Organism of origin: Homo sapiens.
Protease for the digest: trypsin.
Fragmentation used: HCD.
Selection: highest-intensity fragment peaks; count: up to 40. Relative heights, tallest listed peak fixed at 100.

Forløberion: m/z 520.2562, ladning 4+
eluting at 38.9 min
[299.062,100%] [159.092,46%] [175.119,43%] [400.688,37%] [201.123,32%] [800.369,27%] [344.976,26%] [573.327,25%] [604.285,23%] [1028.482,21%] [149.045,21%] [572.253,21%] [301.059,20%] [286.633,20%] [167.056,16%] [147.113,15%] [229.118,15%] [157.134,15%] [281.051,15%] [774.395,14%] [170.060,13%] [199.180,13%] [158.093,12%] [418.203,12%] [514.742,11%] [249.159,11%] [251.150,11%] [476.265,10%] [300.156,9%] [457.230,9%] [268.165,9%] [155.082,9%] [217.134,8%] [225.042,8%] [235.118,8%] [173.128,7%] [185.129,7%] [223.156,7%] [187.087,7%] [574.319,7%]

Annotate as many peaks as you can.
  175.119 y1 +R
  418.203 y3 +NE
  604.285 y4 +W
  774.395 y6 +GI
  457.230 b3 +RYH
  229.118 b3 2+
  572.253 b4 +D
  286.633 b4 2+
  800.369 b6 +LD
  400.688 b6 2+
  1028.482 b8 +ID
  514.742 b8 2+
  158.093 y1-NH3
  159.092 imm(W)

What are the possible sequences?
RYHDLDIDYIGIWNER, 99%

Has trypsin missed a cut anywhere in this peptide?
1, C-terminal to R1.

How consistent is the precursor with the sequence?
The error is -2.9 ppm, given a calculated m/z of 520.2577.